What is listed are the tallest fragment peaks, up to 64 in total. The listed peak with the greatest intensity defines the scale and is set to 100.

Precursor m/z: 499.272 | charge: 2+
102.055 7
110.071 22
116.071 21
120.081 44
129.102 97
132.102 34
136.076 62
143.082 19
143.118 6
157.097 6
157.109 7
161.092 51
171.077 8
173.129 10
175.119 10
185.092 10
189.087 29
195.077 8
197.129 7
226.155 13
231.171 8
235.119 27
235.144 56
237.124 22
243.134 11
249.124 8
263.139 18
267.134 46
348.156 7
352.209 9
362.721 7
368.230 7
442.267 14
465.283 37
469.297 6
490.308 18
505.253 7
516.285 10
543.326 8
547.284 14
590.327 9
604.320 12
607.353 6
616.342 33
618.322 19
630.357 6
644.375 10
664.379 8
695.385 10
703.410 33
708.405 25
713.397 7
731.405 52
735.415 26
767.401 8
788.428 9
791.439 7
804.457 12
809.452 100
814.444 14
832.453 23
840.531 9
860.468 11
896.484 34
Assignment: TSTTRALTF
Confidence: 0.99
Formula: C43H72N12O15
Monoisotopic mass: 996.5240 Da
Matched intensity: 42%
Bond coverage: 8 of 8
Protein match: Huntingtin (HTT, P42858)
Protein's organism: Homo sapiens
Order not shown by the fragments: none
Matched peaks: {"267.134": "y2", "607.353": "y5", "708.405": "y6", "809.452": "y7", "896.484": "y8", "189.087": "b2", "547.284": "b5", "618.322": "b6", "731.405": "b7", "832.453": "b8", "249.124": "y2-H2O", "590.327": "y5-NH3", "791.439": "y7-H2O", "171.077": "b2-H2O", "713.397": "b7-H2O", "814.444": "b8-H2O", "161.092": "a2", "703.410": "a7", "804.457": "a8", "120.081": "immonium F"}

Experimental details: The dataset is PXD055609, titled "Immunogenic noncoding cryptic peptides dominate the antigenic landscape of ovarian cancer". Material from Homo sapiens was analysed. The study asks whether HLA class I presents immunogenic cryptic peptides from noncoding genomic regions in ovarian cancer. HLA-I immunopeptidomics combined with RNA sequencing was applied to five metastatic ovarian tumors, and prioritized cryptic peptides were tested for stimulation of autologous CD8+ T cells. The sample: clinical group: metastatic ovarian cancer; extract: HLA class I immunopeptidome. The peptides were not produced by a protease digestion step. Spectra were recorded on Orbitrap Eclipse using HCD fragmentation.